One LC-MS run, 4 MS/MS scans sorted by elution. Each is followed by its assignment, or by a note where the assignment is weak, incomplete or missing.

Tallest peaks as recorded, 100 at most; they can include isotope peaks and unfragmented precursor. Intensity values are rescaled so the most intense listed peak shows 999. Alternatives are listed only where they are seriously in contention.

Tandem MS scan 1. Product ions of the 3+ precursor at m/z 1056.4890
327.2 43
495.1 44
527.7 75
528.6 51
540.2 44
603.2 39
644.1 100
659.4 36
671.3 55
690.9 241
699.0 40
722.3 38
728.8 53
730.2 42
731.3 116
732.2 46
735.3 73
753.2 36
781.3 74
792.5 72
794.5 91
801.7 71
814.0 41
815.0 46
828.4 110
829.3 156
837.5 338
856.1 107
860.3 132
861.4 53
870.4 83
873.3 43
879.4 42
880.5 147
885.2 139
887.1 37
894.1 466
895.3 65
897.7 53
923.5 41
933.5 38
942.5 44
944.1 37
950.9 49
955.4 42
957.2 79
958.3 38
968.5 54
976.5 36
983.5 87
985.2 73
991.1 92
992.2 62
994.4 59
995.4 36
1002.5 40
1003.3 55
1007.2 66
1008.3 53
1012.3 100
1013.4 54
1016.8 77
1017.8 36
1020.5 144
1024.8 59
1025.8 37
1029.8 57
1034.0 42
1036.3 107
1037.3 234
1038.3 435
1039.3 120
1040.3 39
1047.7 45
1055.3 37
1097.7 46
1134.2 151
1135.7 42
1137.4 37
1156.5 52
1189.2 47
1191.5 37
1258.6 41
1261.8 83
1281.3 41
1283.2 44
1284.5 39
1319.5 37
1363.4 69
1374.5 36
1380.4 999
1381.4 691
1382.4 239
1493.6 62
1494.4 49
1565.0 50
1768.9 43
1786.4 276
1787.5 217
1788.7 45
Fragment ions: 603.2 y5, 731.3 y7, 860.3 y8, 957.2 y9, 1380.4 y13, 690.9 y13++, 1493.6 y14, 968.5 y19++, 1016.8 y20++, 1261.8 y24++, 644.1 b6, 856.1 b8, 1003.3 b9, 1134.2 b10, 801.7 b15++, 837.5 b16++, 1786.4 b17, 894.1 b17++, 1036.3 y10-H2O, 1037.3 y10-NH3, 1363.4 y13-NH3, 985.2 b9-H2O, 828.4 b16-H2O++, 885.2 b17-NH3++ or b17-H2O++, 732.2 y7 M+1, 861.4 y8 M+1, 958.3 y9 M+1, 1381.4 y13 M+1, 1494.4 y14 M+1, 1787.5 b17 M+1
Interpretation: AGDRDEPDM(+15.99)MPAATQALPTQPPEGAAEEVR picked at isotope +1 - fair or AGDRDEPDMM(+15.99)PAATQALPTQPPEGAAEEVR picked at isotope +1 - speculative
The doubt is over which residue is modified.
Species: Escherichia coli

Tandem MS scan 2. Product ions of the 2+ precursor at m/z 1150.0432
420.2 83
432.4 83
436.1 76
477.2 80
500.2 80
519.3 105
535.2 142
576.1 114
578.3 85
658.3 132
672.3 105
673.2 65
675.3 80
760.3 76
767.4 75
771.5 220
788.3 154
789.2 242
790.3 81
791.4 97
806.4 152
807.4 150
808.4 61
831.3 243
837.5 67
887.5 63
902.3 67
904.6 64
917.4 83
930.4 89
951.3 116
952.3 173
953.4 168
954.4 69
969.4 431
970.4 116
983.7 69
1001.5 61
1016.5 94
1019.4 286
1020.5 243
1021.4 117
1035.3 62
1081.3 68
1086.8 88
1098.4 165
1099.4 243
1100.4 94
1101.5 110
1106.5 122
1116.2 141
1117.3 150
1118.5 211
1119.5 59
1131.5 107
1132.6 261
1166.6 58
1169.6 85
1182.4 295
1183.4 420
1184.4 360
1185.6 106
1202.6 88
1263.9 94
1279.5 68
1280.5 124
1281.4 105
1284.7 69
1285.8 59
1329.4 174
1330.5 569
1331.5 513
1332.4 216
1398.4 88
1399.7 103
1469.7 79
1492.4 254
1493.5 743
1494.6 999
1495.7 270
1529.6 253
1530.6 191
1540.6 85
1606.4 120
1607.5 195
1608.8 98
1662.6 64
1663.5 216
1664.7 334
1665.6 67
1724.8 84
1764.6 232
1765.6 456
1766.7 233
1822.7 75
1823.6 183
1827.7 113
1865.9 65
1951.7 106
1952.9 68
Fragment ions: 477.2 y4, 576.1 y5, 675.3 y6, 1183.4 y10, 1330.5 y11, 1493.5 y12, 1663.5 y14, 1764.6 y15, 1106.5 y19++, 436.1 b4, 535.2 b5, 806.4 b8, 969.4 b9, 1116.2 b10, 1279.5 b11, 1822.7 b16, 658.3 y6-NH3, 887.5 y8-H2O, 788.3 b8-H2O, 789.2 b8-NH3, 951.3 b9-H2O, 952.3 b9-NH3, 1098.4 b10-H2O, 1099.4 b10-NH3, 1492.4 b13-NH3, 1607.5 b14-NH3, 1606.4 y13 or b14-H2O, 970.4 b9 M+1, 1100.4 b10-NH3 M+1, 1184.4 y10 M+1, 1331.5 y11 M+1
Interpretation: SNYAVTGLYFYDN(+0.98)DVVQMAK - speculative

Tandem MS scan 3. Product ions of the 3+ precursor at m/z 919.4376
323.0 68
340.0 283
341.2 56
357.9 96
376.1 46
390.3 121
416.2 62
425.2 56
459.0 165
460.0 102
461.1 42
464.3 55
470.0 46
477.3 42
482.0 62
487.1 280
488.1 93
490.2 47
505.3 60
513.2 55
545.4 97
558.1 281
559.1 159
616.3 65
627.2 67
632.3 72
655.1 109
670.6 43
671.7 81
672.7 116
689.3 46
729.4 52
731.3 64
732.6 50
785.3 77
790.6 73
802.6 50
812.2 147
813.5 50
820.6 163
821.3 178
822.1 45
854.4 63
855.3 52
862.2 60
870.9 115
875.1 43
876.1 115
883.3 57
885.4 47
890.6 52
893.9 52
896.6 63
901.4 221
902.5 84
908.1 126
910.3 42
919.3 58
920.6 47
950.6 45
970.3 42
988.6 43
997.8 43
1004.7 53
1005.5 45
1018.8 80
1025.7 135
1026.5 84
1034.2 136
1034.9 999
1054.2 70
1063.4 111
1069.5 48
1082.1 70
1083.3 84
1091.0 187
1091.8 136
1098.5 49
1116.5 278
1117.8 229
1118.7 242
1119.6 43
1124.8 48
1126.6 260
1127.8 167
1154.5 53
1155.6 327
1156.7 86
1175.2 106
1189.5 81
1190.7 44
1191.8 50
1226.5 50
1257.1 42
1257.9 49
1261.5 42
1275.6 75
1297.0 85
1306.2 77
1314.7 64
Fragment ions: 390.3 y4, 632.3 y6, 731.3 y7, 802.6 y8, 459.0 y9++, 1116.5 y11, 950.6 y18++, 1034.9 y20++, 1091.0 y21++, 1126.6 y22++, 1257.1 y24++, 357.9 b3, 505.3 b4, 689.3 b6, 821.3 b15++, 1063.4 b20++, 1025.7 y20-H2O++, 1117.8 y22-H2O++, 487.1 b4-H2O, 1175.2 b22-H2O++, 488.1 b4-H2O M+1
Interpretation: ENNFALPAVNC(+57.02)VGTDSINAVLETAAK, carrying a calcium ion in place of two protons (+37.947 Da) at an undetermined site - tentative

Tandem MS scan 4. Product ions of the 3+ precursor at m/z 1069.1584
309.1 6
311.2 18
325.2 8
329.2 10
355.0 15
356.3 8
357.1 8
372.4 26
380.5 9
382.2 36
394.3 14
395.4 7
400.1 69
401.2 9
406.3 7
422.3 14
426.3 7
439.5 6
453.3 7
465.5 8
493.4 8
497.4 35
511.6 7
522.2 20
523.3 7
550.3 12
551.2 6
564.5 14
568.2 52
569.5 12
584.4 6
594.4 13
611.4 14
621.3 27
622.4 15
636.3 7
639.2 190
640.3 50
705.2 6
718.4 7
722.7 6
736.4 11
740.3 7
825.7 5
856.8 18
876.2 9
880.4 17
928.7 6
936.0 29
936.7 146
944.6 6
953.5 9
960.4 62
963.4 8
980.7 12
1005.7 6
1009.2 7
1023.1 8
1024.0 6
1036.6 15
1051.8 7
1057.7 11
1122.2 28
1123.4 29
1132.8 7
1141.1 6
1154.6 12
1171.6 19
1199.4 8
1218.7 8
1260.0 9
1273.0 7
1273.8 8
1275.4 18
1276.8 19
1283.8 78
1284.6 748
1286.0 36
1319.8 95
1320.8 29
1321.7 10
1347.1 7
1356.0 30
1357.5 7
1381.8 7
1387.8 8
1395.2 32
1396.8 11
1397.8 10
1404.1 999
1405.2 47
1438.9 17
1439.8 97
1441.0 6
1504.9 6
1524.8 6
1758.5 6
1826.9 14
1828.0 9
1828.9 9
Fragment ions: 1319.8 y27++, 1404.1 y29++, 400.1 b5, 497.4 b6, 568.2 b7, 639.2 b8, 382.2 b5-H2O, 621.3 b8-H2O, 401.2 b5 M+1, 640.3 b8 M+1
Interpretation: AAGEAPAAPQVTAEDASASLAELLNAGLGGSDNE, carrying a calcium ion in place of two protons (+37.947 Da) at an undetermined site - tentative

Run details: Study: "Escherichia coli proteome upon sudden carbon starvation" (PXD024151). The sample originates from Escherichia coli. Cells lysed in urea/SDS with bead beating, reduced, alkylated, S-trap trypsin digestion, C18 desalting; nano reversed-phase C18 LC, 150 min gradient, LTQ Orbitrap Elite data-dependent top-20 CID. Sample conditions: material: cells. Proteolysis: trypsin. Recorded with CID fragmentation (instrument: LTQ Orbitrap Elite). Expect fragment mass errors of up to 0.5 m/z.